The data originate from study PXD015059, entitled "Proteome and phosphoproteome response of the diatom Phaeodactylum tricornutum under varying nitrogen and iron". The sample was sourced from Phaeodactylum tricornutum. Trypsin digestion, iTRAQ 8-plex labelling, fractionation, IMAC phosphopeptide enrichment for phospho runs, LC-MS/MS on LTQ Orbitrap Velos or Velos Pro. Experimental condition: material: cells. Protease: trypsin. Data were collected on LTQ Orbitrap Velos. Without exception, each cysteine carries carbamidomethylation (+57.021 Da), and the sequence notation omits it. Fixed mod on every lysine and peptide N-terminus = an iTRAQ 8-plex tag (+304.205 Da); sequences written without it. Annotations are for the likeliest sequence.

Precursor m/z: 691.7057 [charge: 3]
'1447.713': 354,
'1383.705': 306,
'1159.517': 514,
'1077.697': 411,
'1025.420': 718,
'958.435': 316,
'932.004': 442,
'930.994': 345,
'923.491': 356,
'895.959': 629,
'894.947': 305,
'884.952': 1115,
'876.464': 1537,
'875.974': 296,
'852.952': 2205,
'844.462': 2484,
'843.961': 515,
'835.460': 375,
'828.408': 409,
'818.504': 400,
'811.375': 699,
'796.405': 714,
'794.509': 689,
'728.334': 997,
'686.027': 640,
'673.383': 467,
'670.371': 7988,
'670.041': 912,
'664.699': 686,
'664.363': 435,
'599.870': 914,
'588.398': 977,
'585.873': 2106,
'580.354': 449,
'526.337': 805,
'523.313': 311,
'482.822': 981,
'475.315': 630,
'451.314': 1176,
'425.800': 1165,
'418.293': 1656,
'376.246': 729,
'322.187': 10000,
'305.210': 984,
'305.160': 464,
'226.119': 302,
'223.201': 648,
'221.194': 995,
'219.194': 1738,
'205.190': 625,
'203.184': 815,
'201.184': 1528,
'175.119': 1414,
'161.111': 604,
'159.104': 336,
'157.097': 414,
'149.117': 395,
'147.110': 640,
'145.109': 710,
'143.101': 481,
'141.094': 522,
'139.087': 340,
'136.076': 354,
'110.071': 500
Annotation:
mz,ion
175.12,y1
322.19,y2
728.33,y6
828.41,y11 2+
418.29,b1
425.80,b2 2+
482.82,b3 2+
526.34,b4 2+
599.87,b5 2+
673.38,b6 2+
876.46,b10 2+
305.16,y2-NH3
811.38,y7-CH4SO
958.44,y8-CH4SO
1159.52,y10-CH4SO
796.41,y11-CH4SO 2+
670.37,prec-CH4SO 3+
686.03,prec-NH3 3+
305.21,whole tag
Assignment: LKNSFM[+15.9949]GFSDFR (99%)
PTMs: oxidation on M6
Molecular formula: C80[13C]14H145N23[15N]2O25S
Precursor mass error: -1.1 ppm
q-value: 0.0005
Protein match: Uncharacterized protein (PHATRDRAFT_43716, B7FT77)
Taxon: Phaeodactylum tricornutum
Precursor neutral mass: 2072.095 Da
Residues the ladder does not order: G7-D10